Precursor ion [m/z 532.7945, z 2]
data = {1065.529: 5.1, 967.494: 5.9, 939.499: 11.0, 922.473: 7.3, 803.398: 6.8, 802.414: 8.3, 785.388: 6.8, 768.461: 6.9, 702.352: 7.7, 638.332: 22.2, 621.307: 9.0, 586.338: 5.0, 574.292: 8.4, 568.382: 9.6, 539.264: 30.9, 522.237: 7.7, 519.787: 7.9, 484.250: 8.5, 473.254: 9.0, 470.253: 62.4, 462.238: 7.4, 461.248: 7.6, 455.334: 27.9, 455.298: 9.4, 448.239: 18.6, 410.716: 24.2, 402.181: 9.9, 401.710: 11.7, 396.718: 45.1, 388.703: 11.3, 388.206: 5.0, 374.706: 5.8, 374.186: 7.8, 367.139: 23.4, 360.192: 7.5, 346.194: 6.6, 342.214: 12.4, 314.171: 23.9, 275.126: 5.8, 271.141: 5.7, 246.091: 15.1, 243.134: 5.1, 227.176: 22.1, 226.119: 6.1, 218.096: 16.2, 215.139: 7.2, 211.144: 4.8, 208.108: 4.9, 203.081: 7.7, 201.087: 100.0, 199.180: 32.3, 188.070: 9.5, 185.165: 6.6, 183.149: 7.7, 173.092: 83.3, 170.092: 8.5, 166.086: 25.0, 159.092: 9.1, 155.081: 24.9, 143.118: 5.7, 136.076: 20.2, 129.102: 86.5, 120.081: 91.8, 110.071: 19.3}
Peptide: AELIVKNMF [almost certain]
Molecular formula: C49H81N11O13S
Calculated mass: 1063.5736 Da
Mass error: +0.8 ppm
Intensity explained: 38%
Bond coverage: 6 of 8
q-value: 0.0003
Measured neutral mass: 1063.574 Da
Assigned peaks: F immonium at 120.081 | y1 at 166.086 | a2 at 173.092 | b2 at 201.087 | b3 at 314.171 | int VKN at 342.214 | int KNM at 374.186 | int IVKN at 455.298 | int VKNM at 473.254 | y4-NH3 at 522.237 | y4 at 539.264 | y5-NH3 at 621.307 | y5 at 638.332 | b7 at 768.461

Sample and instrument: The sample was sourced from Homo sapiens. Experimental condition: material: lung tumor tissue; clinical group: non-small cell lung carcinoma; extract: MHC class I immunoprecipitation (W6/32), eluted peptides. No digest: the peptides were measured without adding a protease. Acquisition instrument: orbitrap.